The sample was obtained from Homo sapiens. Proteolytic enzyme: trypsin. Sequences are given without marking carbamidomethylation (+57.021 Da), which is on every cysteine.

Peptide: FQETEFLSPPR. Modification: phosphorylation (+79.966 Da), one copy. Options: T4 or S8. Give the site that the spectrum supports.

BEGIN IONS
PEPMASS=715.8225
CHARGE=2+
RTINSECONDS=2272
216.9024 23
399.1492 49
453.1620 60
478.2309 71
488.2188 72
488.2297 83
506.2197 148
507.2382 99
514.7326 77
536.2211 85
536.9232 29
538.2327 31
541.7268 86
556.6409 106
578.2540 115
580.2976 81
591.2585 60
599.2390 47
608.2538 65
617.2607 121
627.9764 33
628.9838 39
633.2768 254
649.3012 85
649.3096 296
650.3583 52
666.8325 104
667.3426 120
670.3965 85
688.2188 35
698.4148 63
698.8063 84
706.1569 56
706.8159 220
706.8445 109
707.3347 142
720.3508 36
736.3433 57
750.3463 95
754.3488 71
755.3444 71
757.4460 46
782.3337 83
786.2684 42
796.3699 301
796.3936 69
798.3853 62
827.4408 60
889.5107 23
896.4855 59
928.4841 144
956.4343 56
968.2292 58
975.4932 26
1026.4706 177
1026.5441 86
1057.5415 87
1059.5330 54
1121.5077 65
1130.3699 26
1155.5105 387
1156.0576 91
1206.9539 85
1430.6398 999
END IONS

Localized to S8: FQETEFLS(ph)PPR. There is a fit between b4 at 506.2197, y5 at 649.3096 and y6 at 796.3699 and S8, and none between b4 at 506.2197, y5 at 649.3096 and y6 at 796.3699 and T4.

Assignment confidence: 99%
Fragment ions: 536.2211 [y4]; 649.3096 [y5]; 796.3699 [y6]; 1026.4706 [y8]; 1155.5105 [y9]; 578.2540 [y9++]; 506.2197 [b4]; 782.3337 [b6]; 827.4408 [y7-H3PO4]; 928.4841 [y8-H3PO4]; 1057.5415 [y9-H3PO4]; 633.2768 [y10-H2O++]; 488.2188 [b4-H2O]; 617.2607 [b5-H2O]; 478.2309 [a4]; 666.8325 [precursor-H3PO4++]; 706.8159 [precursor-H2O++]; 1430.6398 [precursor]